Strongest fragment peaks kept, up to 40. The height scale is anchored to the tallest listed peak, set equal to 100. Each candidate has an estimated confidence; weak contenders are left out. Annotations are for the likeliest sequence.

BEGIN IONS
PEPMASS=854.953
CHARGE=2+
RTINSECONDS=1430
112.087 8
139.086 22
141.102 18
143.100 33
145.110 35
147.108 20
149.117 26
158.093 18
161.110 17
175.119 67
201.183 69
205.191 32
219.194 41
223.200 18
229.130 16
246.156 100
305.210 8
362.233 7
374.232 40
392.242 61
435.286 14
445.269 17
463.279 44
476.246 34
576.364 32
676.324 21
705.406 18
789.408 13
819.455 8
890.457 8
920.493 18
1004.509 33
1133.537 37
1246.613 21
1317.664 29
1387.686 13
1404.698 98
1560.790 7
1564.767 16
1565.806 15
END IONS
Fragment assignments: 175.119 = y1 +R; 246.156 = y2 +A; 476.246 = y4 +TE; 676.324 = y6 +AE; 789.408 = y7 +I; 890.457 = y8 +T; 1004.509 = y9 +N; 1133.537 = y10 +E; 1246.613 = y11 +L; 1317.664 = y12 +A; 392.242 = b1 +[+304.2054]-S; 463.279 = b2 +A; 576.364 = b3 +L; 705.406 = b4 +E; 819.455 = b5 +N; 920.493 = b6 +T; 158.093 = y1-NH3; 229.130 = y2-NH3; 445.269 = b2-H2O; 435.286 = a2; 112.087 = immonium R-NH3; 305.210 = cleaved tag
Assignment: [+304.2054]-SALENTIAETEAR
P(correct): 99%
Calculated monoisotopic mass: 1707.8946 Da
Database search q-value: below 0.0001
Protein match: Si:ch211-156l18.7 (A0A3Q1F4C7)
Neutral mass: 1707.891 Da

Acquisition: Organism of origin: Acanthochromis polyacanthus. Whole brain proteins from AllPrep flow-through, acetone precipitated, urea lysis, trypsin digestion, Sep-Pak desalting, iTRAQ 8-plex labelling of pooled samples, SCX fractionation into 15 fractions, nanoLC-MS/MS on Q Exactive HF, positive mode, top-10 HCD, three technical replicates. Sample details: material: whole brain; time: juvenile, 5 weeks old; extract: protein, tryptic peptides, SCX fractionated; mixed channels: control and elevated CO2 (short-term, long-term, inter-generational) for sensitive and tolerant parental phenotypes. Digestion was done with trypsin. Recorded on Q Exactive HF.